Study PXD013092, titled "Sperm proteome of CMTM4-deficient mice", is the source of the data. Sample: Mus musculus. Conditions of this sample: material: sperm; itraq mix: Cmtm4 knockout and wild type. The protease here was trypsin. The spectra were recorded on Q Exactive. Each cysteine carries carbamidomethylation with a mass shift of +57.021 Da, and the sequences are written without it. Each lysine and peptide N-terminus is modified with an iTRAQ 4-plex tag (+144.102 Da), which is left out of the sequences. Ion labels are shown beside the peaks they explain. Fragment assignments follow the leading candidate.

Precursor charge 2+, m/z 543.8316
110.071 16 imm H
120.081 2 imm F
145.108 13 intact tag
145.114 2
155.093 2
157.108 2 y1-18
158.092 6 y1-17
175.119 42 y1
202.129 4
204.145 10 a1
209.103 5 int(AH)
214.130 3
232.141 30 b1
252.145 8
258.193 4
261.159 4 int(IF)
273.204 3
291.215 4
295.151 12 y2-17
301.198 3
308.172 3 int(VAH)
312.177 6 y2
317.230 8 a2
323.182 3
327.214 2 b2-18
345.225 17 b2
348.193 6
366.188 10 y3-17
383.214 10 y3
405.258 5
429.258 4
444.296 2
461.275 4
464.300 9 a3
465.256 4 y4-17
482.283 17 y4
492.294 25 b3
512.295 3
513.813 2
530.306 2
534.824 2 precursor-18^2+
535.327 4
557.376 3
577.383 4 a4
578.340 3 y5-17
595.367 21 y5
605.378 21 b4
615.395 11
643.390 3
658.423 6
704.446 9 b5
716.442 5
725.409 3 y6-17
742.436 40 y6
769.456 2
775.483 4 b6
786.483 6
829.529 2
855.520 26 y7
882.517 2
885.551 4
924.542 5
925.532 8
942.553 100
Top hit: SIFLVAHR
Confidence in the match: secure
Molecular formula: C48[13C]3H83N14[15N]O11
Theoretical neutral mass: 1085.6467 Da
Mass error: +1.7 ppm
Explained intensity: 63%
Backbone bonds with an ion: 7 of 7
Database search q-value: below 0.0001
Measured neutral mass: 1085.649 Da